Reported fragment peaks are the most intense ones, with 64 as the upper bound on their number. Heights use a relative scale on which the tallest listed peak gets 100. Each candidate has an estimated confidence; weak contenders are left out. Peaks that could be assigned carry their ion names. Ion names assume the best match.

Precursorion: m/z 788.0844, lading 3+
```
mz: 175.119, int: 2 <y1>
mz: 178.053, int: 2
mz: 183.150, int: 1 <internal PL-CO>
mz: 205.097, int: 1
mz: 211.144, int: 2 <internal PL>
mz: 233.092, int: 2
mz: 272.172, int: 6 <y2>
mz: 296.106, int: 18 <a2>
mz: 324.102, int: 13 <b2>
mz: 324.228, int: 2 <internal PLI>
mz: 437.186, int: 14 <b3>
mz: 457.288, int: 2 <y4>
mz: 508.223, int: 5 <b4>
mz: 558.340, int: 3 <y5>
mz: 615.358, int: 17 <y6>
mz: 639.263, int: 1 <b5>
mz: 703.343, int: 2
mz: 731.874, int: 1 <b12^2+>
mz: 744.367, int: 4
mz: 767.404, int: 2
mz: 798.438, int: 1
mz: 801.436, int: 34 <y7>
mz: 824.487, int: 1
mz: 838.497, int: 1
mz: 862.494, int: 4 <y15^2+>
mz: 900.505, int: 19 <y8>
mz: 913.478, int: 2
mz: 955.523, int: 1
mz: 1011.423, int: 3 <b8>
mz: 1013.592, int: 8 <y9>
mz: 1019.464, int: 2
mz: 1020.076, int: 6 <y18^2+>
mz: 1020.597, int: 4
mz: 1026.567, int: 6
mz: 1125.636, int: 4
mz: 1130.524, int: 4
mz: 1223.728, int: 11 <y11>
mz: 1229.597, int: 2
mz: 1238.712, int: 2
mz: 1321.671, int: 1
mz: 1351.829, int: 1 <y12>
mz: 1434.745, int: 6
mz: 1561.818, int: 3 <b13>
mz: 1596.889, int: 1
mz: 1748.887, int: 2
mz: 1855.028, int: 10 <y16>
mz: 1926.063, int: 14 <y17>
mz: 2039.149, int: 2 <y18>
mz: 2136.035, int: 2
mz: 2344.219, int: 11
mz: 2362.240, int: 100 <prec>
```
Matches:
1. C[+57.0215]YLAMKEDKPLIVWGTGKPR: 99%
Modified residues: carbamidomethylation on C1; Calculated monoisotopic mass: 2361.2337 Da; Explained intensity: 82%; Bond coverage: 14 of 19; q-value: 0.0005; Source protein: GDP-L-fucose synthase (NEMVEDRAFT_v1g124032, A7SMS4); Protein positions: 205-224; Measured neutral mass: 2361.231 Da; Residues whose order the peaks leave open: C1-Y2, K6-D8, P10-L11, G17-K18

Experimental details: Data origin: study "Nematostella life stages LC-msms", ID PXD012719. Species: Nematostella vectensis. Digestion of the proteins employed trypsin. Mass spectrometer used: Q Exactive. Note that fragments of known charge are reported as if singly charged.